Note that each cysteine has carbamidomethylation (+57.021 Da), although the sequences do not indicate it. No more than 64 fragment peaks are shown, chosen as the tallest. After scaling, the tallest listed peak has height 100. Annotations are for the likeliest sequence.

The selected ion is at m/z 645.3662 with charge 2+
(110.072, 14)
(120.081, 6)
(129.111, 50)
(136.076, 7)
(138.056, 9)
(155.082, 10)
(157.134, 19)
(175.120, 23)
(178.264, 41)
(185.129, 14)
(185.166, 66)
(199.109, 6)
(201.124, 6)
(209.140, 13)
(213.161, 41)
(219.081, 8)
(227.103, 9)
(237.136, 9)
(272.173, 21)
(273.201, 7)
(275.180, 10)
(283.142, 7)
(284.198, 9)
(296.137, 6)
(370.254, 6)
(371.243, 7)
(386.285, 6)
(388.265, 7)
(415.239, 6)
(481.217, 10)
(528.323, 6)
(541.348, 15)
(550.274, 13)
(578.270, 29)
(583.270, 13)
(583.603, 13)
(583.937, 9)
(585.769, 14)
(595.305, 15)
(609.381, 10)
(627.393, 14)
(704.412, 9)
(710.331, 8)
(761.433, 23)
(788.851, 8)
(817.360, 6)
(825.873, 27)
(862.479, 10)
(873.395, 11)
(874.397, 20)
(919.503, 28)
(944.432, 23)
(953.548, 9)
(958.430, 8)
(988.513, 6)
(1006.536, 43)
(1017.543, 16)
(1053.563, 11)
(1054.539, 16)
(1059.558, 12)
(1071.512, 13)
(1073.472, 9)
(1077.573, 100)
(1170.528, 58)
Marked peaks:
- imm(Y), 136.076
- y1, 175.120
- a2, 185.166
- b2, 213.161
- y2, 272.173
- b3, 284.198
- y3, 371.243
- y5, 541.348
- y6, 704.412
- y7, 761.433
- y8, 862.479
- y10, 1006.536
- y11-18, 1059.558
- y11, 1077.573
Best candidate: LVASGTGYGLVPR, probability 99%
PTMs: none | Precursor error: +3.0 ppm | Matched intensity: 36% | Bond coverage: 9 of 12 | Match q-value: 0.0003 | Protein match: HTH-type transcriptional regulator TtuA (RHE_CH02449, Q2K7G0) | Taxon: Rhizobium etli | Residues whose order the peaks leave open: L1-V2, S4-G5, G9-L10

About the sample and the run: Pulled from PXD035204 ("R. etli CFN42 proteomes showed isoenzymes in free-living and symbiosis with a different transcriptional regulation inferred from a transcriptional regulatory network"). Species sampled: Rhizobium etli CFN 42. Proteolytic enzyme: trypsin. Instrument: LTQ (fragmentation by HCD).